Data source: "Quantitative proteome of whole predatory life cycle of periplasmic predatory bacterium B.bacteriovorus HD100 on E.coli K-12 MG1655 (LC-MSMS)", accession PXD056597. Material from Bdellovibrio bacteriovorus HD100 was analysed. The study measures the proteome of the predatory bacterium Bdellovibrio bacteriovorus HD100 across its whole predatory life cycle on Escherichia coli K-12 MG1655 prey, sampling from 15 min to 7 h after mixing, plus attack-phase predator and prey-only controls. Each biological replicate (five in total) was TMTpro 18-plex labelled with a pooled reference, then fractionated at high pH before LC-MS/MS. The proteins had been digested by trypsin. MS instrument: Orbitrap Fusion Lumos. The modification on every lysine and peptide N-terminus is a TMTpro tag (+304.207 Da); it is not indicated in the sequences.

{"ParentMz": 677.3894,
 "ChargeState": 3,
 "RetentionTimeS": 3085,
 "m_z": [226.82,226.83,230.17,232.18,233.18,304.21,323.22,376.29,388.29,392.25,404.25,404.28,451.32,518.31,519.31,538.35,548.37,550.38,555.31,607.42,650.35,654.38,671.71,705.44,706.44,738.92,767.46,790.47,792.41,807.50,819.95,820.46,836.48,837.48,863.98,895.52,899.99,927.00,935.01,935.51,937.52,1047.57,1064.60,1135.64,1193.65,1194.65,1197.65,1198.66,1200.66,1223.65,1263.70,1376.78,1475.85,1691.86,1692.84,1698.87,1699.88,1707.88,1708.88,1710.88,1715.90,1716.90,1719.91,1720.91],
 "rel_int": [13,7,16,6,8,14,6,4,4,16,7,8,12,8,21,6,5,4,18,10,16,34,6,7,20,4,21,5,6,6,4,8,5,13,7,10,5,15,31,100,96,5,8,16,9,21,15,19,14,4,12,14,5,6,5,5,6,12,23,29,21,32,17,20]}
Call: SYVLQAQEAEKR (confidence 99%)
Mods: only the fixed ones
Calculated monoisotopic mass: 2029.1453 Da
Mass error: +0.5 ppm
Marked peaks:
304.21  y2^2
392.25  b1
404.25  y4^2
555.31  b2
607.42  y2
654.38  b3
671.71  prec-17^3
767.46  b4
790.47  y4-17
807.50  y4
819.95  y11^2
895.52  b5
1047.57  y6-17
1064.60  y6
1135.64  y7
1223.65  b8
1263.70  y8
1376.78  y9
1475.85  y10